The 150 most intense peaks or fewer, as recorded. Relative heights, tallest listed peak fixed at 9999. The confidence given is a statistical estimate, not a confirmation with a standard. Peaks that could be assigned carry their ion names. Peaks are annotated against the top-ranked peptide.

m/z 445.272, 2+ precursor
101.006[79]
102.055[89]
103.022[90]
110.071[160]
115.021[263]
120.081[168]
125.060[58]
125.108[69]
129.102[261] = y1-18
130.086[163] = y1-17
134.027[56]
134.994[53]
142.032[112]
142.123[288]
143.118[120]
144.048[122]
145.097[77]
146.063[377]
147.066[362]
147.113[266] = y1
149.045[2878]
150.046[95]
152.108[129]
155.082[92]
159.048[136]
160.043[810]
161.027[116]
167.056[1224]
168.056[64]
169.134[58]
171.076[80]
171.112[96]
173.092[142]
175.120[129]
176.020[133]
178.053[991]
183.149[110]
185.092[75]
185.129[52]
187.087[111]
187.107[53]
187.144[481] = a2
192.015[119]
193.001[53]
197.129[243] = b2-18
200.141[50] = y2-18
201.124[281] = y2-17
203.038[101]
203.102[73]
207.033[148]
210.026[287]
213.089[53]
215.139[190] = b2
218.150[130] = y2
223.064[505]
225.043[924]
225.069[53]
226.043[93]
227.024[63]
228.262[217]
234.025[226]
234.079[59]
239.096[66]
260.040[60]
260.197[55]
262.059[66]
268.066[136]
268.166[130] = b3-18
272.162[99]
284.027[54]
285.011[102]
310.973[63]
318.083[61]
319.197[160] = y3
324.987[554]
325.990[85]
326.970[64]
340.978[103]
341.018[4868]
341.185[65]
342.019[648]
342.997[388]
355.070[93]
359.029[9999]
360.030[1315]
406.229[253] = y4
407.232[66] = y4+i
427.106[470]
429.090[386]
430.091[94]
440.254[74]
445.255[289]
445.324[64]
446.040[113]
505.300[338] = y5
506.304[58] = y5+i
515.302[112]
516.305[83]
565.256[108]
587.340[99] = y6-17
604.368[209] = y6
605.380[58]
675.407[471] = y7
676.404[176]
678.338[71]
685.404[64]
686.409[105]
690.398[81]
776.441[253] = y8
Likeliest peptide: LTAVVSTAK [high]
Molecular formula: C39H72N10O13
Monoisotopic mass: 888.5280 Da
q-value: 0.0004
Observed mass: 888.529 Da
Order not shown by the fragments: none

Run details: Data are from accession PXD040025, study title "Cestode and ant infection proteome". Origin (species): Temnothorax nylanderi. Cleaved with trypsin. Run on Q Exactive HF, fragmented with HCD.